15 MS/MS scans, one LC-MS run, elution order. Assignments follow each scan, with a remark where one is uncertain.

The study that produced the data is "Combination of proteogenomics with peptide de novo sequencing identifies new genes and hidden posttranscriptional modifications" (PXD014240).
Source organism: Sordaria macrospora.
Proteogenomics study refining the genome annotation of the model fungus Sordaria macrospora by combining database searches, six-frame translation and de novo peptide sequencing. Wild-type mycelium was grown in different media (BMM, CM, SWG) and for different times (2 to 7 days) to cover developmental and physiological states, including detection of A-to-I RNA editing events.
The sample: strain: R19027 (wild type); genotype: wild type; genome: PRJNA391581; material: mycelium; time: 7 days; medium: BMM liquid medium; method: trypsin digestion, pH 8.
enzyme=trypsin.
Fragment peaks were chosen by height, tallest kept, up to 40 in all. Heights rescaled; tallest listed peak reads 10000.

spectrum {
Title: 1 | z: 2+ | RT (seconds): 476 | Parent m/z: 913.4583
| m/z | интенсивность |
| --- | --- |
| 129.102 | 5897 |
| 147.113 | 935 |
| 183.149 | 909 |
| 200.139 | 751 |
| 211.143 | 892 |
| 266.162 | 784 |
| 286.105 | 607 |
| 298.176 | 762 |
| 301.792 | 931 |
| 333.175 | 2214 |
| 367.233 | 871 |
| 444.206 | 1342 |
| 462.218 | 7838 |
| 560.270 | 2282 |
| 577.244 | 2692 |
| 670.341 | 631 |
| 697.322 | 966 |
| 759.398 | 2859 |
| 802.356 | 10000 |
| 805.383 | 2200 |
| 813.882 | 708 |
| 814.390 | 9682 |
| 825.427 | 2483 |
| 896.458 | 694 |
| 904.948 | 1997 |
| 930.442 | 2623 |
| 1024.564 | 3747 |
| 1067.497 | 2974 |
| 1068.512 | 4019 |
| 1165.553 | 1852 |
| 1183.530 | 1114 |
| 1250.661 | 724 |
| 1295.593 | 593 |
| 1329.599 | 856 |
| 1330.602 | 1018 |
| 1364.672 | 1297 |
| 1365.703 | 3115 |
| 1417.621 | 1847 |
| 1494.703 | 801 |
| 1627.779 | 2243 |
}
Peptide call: AKPLSFDHKPQN(+0.98)EGEK
Match probability: 99%
Precursor error: +0.8 ppm
Precursor neutral mass: 1824.902 Da
Fragment matches:
147.113,y1
333.175,y3
462.218,y4
577.244,y5
802.356,y7
930.442,y8
1067.497,y9
1329.599,y11
813.882,y14(2+)
200.139,b2
759.398,b7
896.458,b8
1024.564,b9
1364.672,b12
129.102,y1-H2O
444.206,y4-H2O
805.383,y14-NH3(2+)
904.948,prec-NH3(2+)
183.149,int PL-CO
211.143,int PL
266.162,int HK
298.176,int PLS
560.270,int PLSFD
697.322,int PLSFDH
1330.602,y11 M+1

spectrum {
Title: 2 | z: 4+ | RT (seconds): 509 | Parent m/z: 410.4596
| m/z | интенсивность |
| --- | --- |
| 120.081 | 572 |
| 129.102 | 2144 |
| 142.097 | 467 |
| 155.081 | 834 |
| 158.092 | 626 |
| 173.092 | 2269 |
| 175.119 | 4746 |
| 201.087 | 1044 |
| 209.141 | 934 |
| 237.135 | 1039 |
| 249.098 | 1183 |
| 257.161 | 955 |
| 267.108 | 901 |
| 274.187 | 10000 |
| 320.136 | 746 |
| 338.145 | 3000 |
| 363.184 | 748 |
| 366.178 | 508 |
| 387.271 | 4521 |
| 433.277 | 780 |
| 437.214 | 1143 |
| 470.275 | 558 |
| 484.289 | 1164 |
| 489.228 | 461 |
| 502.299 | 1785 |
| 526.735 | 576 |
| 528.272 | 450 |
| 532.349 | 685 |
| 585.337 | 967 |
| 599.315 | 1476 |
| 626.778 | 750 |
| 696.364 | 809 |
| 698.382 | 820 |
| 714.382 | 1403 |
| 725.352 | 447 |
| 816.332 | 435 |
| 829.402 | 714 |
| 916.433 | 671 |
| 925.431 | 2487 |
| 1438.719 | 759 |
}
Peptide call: AEHVKGTSDET(-18.01)DIVR
Match probability: 50%
Other possibilities: AEHVKGTSDETD(-18.01)IVR, 25%; AEHVKGTSDE(-18.01)TDIVR, 10%
The site of the modification is ambiguous.
Precursor neutral mass: 1637.809 Da
Fragment matches under the best match:
175.119,y1
274.187,y2
387.271,y3
502.299,y4
585.337,y5
714.382,y6
829.402,y7
916.433,y8
1438.719,y13
201.087,b2
338.145,b3
437.214,b4
925.431,b9
626.778,b12(2+)
158.092,y1-NH3
257.161,y2-NH3
484.289,y4-H2O
696.364,y6-H2O
320.136,b3-H2O
173.092,a2
209.141,int HV-CO
237.135,int HV
249.098,int EH-H2O
267.108,int EH
366.178,int EHV

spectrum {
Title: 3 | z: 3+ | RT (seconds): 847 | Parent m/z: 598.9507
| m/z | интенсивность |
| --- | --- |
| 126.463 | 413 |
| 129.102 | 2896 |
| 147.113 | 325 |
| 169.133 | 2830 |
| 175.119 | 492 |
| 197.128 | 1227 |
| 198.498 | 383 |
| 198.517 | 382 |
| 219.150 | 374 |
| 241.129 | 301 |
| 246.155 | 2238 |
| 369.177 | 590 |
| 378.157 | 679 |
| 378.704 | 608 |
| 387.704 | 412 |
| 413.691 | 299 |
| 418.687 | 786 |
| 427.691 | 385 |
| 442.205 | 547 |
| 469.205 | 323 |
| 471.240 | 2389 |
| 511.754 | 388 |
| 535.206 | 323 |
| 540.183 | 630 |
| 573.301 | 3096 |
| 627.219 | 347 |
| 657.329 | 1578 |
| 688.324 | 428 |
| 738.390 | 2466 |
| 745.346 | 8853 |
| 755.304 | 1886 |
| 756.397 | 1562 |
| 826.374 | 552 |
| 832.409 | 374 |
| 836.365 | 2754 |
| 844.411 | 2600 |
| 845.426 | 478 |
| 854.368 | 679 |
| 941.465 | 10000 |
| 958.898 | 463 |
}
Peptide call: TRS(+79.97)DSKVPVGDTPEAR
Match probability: 90%
Precursor error: -0.4 ppm
Precursor neutral mass: 1793.830 Da
Fragment matches:
175.119,y1
246.155,y2
573.301,y5
688.324,y6
745.346,y7
844.411,y8
941.465,y9
471.240,y9(2+)
540.183,b4
627.219,b5
755.304,b6
378.157,b6(2+)
854.368,b7
427.691,b7(2+)
241.129,b2-NH3
442.205,b4-H3PO4
657.329,b6-H3PO4
756.397,b7-H3PO4
836.365,b7-H2O
378.704,b7-H3PO4(2+)
418.687,b7-H2O(2+)
169.133,int VP-CO
197.128,int VP
369.177,int PVGD

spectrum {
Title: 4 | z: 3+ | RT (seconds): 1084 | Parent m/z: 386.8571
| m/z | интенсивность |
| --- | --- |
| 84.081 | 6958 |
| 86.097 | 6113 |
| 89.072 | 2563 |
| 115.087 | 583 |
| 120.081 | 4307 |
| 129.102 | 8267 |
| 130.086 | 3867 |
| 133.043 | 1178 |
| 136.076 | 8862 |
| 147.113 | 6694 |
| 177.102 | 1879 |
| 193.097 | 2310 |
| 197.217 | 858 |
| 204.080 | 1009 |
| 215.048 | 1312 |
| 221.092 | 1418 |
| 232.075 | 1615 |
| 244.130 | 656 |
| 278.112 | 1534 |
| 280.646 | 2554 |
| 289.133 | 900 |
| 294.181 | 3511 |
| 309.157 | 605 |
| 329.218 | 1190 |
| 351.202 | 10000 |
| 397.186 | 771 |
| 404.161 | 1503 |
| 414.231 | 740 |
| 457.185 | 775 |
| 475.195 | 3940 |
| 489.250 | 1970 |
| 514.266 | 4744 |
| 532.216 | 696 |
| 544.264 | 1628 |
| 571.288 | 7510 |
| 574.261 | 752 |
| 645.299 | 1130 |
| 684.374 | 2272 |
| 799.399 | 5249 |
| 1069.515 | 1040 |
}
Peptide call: AC(+57.02)KDLGYGFK
Match probability: 99%
Precursor error: -3.8 ppm
Precursor neutral mass: 1157.549 Da
Fragment matches:
147.113,y1
294.181,y2
351.202,y3
514.266,y4
571.288,y5
684.374,y6
799.399,y7
544.264,y9(2+)
232.075,b2
475.195,b4
645.299,b6
129.102,y1-H2O
130.086,y1-NH3
1069.515,y9-H2O
457.185,b4-H2O
204.080,a2
193.097,int GY-CO
221.092,int GY
244.130,int KD
278.112,int GYG
289.133,int C(+57.02)K
404.161,int C(+57.02)KD
414.231,int KDLG
84.081,K-NH3 immonium
86.097,L/I immonium
120.081,F immonium
133.043,C(cam) immonium
136.076,Y immonium

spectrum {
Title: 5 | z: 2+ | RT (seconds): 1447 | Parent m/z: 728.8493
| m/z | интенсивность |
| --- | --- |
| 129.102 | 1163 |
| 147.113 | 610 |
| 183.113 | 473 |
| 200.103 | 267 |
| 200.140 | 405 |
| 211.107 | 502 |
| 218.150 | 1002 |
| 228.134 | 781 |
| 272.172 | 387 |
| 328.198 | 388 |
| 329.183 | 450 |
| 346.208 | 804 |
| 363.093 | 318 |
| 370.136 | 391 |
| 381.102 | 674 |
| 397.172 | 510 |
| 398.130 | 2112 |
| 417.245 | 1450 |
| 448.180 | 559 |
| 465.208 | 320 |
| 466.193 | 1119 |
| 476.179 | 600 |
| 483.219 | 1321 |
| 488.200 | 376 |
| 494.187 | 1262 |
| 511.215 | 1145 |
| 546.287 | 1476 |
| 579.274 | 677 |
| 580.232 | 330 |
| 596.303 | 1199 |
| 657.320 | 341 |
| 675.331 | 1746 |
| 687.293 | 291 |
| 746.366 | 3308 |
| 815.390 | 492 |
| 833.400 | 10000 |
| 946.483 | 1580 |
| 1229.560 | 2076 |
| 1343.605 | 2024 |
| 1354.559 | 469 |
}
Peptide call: IND(-18.01)EGLSAEEAQAK
Match probability: 80%
Other possibilities: INDE(-18.01)GLSAEEAQAK, 10%
The site of the modification is ambiguous.
Precursor neutral mass: 1455.684 Da
Fragment matches under the best match:
147.113,y1
218.150,y2
346.208,y3
417.245,y4
546.287,y5
675.331,y6
746.366,y7
833.400,y8
946.483,y9
1229.560,y12
1343.605,y13
228.134,b2
511.215,b5
129.102,y1-H2O
328.198,y3-H2O
329.183,y3-NH3
657.320,y6-H2O
815.390,y8-H2O
211.107,b2-NH3
494.187,b5-NH3
200.140,a2
483.219,a5
200.103,int AQ
397.172,int D(-18.01)EGL
398.130,int ND(-18.01)EG

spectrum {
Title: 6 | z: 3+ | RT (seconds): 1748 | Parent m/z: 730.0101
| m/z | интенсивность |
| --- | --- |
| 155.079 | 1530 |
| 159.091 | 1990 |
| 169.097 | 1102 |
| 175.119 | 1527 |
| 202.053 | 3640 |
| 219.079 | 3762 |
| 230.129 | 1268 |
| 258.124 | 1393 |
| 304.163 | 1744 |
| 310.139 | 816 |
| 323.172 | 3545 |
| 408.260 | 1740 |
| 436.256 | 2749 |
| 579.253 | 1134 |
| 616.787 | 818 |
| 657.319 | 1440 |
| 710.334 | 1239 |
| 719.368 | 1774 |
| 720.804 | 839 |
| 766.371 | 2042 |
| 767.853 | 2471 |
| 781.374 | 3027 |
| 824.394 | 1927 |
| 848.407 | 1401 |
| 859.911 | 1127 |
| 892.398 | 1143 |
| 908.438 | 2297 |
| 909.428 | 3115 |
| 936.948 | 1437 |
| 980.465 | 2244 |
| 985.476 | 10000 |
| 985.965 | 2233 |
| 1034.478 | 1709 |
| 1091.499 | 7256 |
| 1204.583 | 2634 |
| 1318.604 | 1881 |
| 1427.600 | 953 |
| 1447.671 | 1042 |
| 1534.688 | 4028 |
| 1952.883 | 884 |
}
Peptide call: AM(+15.99)PGPAISQN(+0.98)IGGEEGTKEER
Match probability: 50%
Other possibilities: AM(+15.99)PGPAISQ(+0.98)NIGGEEGTKEER, 45%
The site of the modification is ambiguous.
Precursor neutral mass: 2187.008 Da
Fragment matches under the best match:
175.119,y1
304.163,y2
719.368,y6
848.407,y7
1034.478,y9
1091.499,y10
1204.583,y11
1447.671,y13
1534.688,y14
767.853,y14(2+)
824.394,y15(2+)
859.911,y16(2+)
908.438,y17(2+)
936.948,y18(2+)
985.476,y19(2+)
657.319,y19(3+)
219.079,b2
169.097,int PA
323.172,int PGPA
436.256,int PGPAI

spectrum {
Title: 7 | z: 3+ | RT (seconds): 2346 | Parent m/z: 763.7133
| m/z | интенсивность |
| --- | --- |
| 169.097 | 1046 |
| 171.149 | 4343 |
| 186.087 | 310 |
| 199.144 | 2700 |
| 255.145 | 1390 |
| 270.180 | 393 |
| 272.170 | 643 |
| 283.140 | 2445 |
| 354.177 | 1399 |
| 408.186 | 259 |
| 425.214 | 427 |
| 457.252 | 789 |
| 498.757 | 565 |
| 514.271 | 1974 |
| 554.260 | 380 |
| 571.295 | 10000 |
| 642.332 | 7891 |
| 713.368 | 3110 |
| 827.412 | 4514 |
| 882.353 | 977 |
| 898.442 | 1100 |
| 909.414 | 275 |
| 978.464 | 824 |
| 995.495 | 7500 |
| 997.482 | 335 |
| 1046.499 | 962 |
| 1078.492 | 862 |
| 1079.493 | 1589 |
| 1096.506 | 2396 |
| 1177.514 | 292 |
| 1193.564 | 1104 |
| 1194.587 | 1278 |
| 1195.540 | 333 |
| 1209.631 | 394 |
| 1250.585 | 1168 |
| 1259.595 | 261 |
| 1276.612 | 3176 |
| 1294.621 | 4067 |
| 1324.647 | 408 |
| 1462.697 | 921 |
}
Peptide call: VVAEN(+0.98)NLSHDLTPANAAGGGGAPR
Match probability: 50%
Other possibilities: VVAENN(+0.98)LSHDLTPANAAGGGGAPR, 40%
The site of the modification is ambiguous.
Precursor neutral mass: 2288.118 Da
Fragment matches under the best match:
272.170,y2
457.252,y5
514.271,y6
571.295,y7
642.332,y8
713.368,y9
827.412,y10
898.442,y11
995.495,y12
1209.631,y14
1324.647,y15
199.144,b2
270.180,b3
1193.564,b11
1294.621,b12
1462.697,b14
255.145,y2-NH3
554.260,y7-NH3
978.464,y12-NH3
1276.612,b12-H2O
171.149,a2
169.097,int PA
186.087,int AN
283.140,int PAN
354.177,int PANA
425.214,int PANAA

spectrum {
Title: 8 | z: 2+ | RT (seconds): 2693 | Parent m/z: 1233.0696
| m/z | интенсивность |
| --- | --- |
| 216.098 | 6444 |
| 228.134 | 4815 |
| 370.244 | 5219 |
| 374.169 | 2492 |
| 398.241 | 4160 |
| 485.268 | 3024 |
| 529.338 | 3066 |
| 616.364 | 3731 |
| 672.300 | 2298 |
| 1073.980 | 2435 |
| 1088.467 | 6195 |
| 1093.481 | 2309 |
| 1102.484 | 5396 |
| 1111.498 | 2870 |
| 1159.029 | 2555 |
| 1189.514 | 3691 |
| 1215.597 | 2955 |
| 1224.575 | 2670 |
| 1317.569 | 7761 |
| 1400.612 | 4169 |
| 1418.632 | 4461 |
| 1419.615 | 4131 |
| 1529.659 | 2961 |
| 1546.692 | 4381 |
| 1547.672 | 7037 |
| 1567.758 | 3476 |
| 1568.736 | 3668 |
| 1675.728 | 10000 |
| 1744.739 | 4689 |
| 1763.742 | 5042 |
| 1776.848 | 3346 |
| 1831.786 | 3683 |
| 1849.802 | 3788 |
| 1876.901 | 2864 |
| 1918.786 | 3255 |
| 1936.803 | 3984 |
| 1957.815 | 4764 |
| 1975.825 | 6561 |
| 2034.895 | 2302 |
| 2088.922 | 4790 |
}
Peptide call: SQGTSQTSSSHTQTQESSSGLGGLL
Match probability: 90%
Precursor error: -2.7 ppm
Precursor neutral mass: 2464.125 Da
Fragment matches:
529.338,y6
616.364,y7
1876.901,y19
216.098,b2
374.169,b4
1088.467,b11
1189.514,b12
1317.569,b13
1418.632,b14
1546.692,b15
1675.728,b16
1849.802,b18
1936.803,b19
672.300,b7-H2O
1400.612,b14-H2O
1529.659,b15-NH3
1744.739,b17-H2O
1831.786,b18-H2O
1918.786,b19-H2O
1975.825,b20-H2O
2088.922,b21-H2O
1073.980,b22-NH3(2+)
1102.484,b23-NH3(2+)
1159.029,b24-NH3(2+)
1224.575,prec-NH3(2+)
228.134,int GLG

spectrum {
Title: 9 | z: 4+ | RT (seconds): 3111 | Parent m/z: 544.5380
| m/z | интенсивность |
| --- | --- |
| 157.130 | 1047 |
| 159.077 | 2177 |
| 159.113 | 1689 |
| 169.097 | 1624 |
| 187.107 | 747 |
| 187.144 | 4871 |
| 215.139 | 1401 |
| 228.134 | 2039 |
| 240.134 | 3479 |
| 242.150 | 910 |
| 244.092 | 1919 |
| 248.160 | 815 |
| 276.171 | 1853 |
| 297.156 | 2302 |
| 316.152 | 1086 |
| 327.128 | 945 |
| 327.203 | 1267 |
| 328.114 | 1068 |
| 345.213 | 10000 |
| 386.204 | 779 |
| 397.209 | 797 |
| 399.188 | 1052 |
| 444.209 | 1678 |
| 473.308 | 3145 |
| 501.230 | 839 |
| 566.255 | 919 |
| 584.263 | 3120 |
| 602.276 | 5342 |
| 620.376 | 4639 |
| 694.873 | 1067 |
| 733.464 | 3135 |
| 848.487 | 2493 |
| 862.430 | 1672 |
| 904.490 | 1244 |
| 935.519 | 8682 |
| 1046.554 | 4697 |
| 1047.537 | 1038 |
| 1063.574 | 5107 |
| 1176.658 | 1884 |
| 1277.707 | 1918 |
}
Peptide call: ASVQDTPAQTLQSDIFKPTK
Match probability: 99%
Precursor error: +0.5 ppm
Precursor neutral mass: 2174.123 Da
Fragment matches:
248.160,y2
345.213,y3
473.308,y4
620.376,y5
733.464,y6
848.487,y7
935.519,y8
1063.574,y9
1176.658,y10
1277.707,y11
159.077,b2
386.204,b4
501.230,b5
602.276,b6
327.203,y3-H2O
1046.554,y9-NH3
694.873,y12-NH3(2+)
240.134,b3-H2O
584.263,b6-H2O
159.113,int SV-CO
169.097,int PA
187.107,int SV
187.144,int TL-CO
215.139,int TL
228.134,int VQ
242.150,int LQ
244.092,int QD
276.171,int FK
297.156,int PAQ
316.152,int SDI
444.209,int VQDT

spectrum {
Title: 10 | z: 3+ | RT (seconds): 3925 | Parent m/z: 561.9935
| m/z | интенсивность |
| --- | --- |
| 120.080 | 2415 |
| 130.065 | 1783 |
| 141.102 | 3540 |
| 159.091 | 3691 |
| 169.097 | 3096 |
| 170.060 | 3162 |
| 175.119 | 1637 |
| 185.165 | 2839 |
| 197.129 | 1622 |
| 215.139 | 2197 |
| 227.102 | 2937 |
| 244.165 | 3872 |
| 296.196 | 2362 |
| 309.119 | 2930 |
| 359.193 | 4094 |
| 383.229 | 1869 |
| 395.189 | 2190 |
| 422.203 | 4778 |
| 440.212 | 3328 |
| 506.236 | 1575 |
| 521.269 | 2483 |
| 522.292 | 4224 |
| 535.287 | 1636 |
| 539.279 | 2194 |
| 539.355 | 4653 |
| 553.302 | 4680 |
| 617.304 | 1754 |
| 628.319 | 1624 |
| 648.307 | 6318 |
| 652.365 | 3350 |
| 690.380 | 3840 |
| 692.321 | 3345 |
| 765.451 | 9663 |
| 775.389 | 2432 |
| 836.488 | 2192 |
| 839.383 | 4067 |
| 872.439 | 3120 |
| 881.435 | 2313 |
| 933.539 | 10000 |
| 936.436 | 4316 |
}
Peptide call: LVAD(-18.01)GTIVPAPEPVVPK
Match probability: 30%
Other possibilities: LVADGT(-18.01)IVPAPEPVVPK, 5%
The site of the modification is ambiguous.
Precursor neutral mass: 1682.959 Da
Fragment matches under the best match:
244.165,y2
539.355,y5
765.451,y7
383.229,y7(2+)
836.488,y8
933.539,y9
539.279,b6
652.365,b7
521.269,b6-H2O
185.165,a2
296.196,int PVV
395.189,int PAPE
522.292,int PEPVV

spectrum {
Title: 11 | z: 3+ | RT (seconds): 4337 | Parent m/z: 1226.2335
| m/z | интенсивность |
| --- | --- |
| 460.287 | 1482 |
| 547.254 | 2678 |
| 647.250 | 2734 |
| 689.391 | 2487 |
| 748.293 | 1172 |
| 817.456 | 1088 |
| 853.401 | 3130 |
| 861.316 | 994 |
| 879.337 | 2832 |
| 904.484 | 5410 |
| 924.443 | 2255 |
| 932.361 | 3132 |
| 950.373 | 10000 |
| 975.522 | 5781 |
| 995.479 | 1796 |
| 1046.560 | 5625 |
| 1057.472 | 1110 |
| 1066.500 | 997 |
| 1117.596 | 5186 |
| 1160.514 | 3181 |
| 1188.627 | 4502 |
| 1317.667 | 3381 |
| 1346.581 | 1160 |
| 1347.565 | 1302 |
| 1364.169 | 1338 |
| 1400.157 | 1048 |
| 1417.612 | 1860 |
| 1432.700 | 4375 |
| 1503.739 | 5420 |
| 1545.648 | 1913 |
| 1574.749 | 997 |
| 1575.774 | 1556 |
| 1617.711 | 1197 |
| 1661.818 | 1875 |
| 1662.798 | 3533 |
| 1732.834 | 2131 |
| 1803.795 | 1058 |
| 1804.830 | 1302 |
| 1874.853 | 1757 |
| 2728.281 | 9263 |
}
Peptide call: C(+39.99)PYKDTMAPIGEAGAAADAAASAADEAAAASQGTAGAGKK
Match probability: 70%
Precursor neutral mass: 3675.679 Da
Fragment matches:
460.287,y5
689.391,y8
817.456,y9
904.484,y10
975.522,y11
1046.560,y12
1117.596,y13
1188.627,y14
1317.667,y15
1432.700,y16
1503.739,y17
1661.818,y19
1732.834,y20
995.479,y23(2+)
1066.500,y25(2+)
1364.169,y32(2+)
647.250,b5
748.293,b6
879.337,b7
950.373,b8
1160.514,b10
1346.581,b12
1417.612,b13
1545.648,b15
861.316,b7-H2O
932.361,b8-H2O

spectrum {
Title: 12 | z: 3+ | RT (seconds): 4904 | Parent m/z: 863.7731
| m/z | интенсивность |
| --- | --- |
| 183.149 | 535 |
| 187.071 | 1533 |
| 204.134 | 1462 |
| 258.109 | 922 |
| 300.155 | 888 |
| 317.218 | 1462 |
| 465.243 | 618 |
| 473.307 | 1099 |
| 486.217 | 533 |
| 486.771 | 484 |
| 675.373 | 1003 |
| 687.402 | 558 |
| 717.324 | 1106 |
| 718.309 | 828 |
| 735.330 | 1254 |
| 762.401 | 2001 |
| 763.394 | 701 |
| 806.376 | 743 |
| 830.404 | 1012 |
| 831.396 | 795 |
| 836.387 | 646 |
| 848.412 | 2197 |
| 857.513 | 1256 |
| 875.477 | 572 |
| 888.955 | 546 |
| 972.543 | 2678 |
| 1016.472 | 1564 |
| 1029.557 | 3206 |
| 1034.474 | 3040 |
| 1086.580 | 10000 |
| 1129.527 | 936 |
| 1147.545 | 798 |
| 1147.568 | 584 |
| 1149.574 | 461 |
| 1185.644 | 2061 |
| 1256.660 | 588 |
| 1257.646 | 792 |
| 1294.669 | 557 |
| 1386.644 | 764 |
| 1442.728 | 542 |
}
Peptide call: QFTETGAIGQ(+0.98)IGEAVGGPLSSDGVIGK
Match probability: 95%
Precursor error: +0.2 ppm
Precursor neutral mass: 2588.297 Da
Fragment matches:
204.134,y2
317.218,y3
473.307,y5
675.373,y7
762.401,y8
875.477,y9
972.543,y10
486.771,y10(2+)
1029.557,y11
1086.580,y12
1185.644,y13
1256.660,y14
1442.728,y16
735.330,b7
848.412,b8
1034.474,b10
1147.568,b11
717.324,b7-H2O
718.309,b7-NH3
830.404,b8-H2O
831.396,b8-NH3
1016.472,b10-H2O
1386.644,b14-H2O
187.071,int GQ(+0.98)
258.109,int GEA
300.155,int IGQ(+0.98)

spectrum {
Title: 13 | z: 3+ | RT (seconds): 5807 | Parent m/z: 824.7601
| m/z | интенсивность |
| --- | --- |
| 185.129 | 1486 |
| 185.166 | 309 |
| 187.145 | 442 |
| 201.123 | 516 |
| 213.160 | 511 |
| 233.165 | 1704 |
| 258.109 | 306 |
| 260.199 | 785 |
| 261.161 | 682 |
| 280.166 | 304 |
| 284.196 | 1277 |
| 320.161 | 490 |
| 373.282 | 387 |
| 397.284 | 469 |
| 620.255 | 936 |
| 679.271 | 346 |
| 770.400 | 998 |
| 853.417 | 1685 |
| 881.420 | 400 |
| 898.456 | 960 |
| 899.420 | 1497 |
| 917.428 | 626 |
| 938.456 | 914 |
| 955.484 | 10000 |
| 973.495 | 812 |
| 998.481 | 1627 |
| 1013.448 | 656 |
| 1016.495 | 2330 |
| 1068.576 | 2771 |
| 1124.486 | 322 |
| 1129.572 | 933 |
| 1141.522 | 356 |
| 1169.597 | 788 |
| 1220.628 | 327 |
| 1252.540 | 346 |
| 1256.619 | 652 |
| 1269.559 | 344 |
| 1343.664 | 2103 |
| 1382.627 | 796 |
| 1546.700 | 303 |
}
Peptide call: IFDDEPLSVLSSTIGQD(-18.01)NGEILK
Match probability: 75%
Other possibilities: IFDDEPLSVLSSTIGQDNGE(-18.01)ILK, 10%
The site of the modification is ambiguous.
Precursor neutral mass: 2471.258 Da
Fragment matches under the best match:
260.199,y2
373.282,y3
187.145,y3(2+)
770.400,y7
898.456,y8
955.484,y9
1068.576,y10
1169.597,y11
1343.664,y13
261.161,b2
620.255,b5
917.428,b8
1016.495,b9
1129.572,b10
881.420,y8-NH3
938.456,y9-NH3
899.420,b8-H2O
998.481,b9-H2O
233.165,a2
185.166,int VL-CO
201.123,int LS
213.160,int VL

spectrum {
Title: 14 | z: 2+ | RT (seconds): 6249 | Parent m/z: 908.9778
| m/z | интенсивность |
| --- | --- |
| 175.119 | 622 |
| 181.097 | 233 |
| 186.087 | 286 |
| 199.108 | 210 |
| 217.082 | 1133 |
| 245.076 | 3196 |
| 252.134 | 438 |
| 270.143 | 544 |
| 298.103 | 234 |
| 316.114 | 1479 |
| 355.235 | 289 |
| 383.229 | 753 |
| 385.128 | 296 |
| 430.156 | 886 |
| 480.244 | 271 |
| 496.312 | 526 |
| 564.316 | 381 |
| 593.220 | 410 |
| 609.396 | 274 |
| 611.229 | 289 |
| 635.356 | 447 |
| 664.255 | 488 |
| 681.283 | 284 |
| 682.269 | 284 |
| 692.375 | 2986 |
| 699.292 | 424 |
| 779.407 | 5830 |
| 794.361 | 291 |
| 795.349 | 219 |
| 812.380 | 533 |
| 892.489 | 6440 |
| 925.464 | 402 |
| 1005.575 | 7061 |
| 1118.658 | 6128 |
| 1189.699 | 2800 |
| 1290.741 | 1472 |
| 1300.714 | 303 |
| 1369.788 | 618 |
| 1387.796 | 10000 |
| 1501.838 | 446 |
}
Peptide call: DEANPTALLLSGAM(+31.99)LLR
Match probability: 85%
Precursor error: +0.5 ppm
Precursor neutral mass: 1815.941 Da
Fragment matches:
175.119,y1
564.316,y4
635.356,y5
692.375,y6
779.407,y7
892.489,y8
1005.575,y9
1118.658,y10
1189.699,y11
1290.741,y12
1387.796,y13
1501.838,y14
245.076,b2
316.114,b3
430.156,b4
699.292,b7
812.380,b8
925.464,b9
1369.788,y13-H2O
298.103,b3-H2O
611.229,b6-NH3
681.283,b7-H2O
682.269,b7-NH3
794.361,b8-H2O
795.349,b8-NH3
217.082,a2
181.097,int PT-H2O
186.087,int AN
199.108,int PT
252.134,int PTA-H2O
270.143,int PTA
383.229,int PTAL
496.312,int PTALL
609.396,int PTALLL

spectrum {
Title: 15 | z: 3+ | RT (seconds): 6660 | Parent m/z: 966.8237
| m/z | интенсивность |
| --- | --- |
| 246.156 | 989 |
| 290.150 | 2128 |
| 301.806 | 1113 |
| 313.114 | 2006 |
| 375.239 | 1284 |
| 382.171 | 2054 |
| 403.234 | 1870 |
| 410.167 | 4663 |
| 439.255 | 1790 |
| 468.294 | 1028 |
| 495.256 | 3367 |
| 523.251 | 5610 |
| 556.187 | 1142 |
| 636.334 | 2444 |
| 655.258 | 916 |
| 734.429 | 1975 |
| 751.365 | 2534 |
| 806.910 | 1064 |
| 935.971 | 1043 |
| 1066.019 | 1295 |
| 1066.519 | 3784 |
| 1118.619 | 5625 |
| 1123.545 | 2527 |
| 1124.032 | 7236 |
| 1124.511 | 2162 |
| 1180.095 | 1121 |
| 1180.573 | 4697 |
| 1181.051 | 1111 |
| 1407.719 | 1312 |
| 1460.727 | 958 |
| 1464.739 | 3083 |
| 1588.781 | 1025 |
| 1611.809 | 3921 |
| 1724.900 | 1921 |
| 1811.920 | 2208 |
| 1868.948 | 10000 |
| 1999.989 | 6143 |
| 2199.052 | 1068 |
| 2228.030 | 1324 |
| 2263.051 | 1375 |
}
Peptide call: FAAILPAPTDELAQ(-17.03)DDEPSSIFELVAR
Match probability: 30%
Precursor neutral mass: 2897.449 Da
Fragment matches:
246.156,y2
1118.619,y10
290.150,b3
403.234,b4
375.239,a4